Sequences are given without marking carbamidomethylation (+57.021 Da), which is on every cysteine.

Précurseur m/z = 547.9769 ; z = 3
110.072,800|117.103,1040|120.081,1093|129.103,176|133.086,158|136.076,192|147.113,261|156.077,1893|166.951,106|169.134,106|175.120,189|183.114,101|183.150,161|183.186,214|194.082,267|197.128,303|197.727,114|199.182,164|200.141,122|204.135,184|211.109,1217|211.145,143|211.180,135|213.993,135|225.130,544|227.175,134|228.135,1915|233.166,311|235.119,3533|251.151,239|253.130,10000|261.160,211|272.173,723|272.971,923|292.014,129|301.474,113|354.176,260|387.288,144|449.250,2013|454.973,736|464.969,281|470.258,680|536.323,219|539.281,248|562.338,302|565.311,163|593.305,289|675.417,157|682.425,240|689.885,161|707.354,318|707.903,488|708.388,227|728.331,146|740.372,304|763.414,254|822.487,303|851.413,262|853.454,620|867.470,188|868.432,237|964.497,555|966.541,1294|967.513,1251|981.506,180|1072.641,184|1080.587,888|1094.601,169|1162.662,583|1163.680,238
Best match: VQVQDHLFLIPVPH (99%)
Modifications: none
Formula: C78H120N20O19
Calculated mass: 1640.9039 Da
Precursor error: +3.0 ppm
Share of listed intensity explained: 69%
Bond coverage: 9 of 13
Organism: Homo sapiens
Observed mass: 1640.909 Da
Fragment matches: 110.072 imm(H); 120.081 imm(F); 156.077 y1; 169.134 int(PV-CO); 183.150 int(IP-CO); 197.128 int(PV); 199.182 int(LI-CO); 200.141 a2; 211.109 b2-NH3; 211.145 int(IP); 225.130 y4²⁺; 227.175 int(LI); 228.135 b2; 233.166 int(LF-CO); 235.119 y2-H2O; 251.151 int(HL); 253.130 y2; 261.160 int(LF); 354.176 b6²⁺; 449.250 y4; 562.338 y5; 675.417 y6; 707.354 b6; 707.903 y12²⁺; 763.414 y13-NH3²⁺; 822.487 y7; 967.513 b8; 1072.641 y9; 1080.587 b9

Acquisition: The sample comes from Homo sapiens. The fragments were produced by HCD.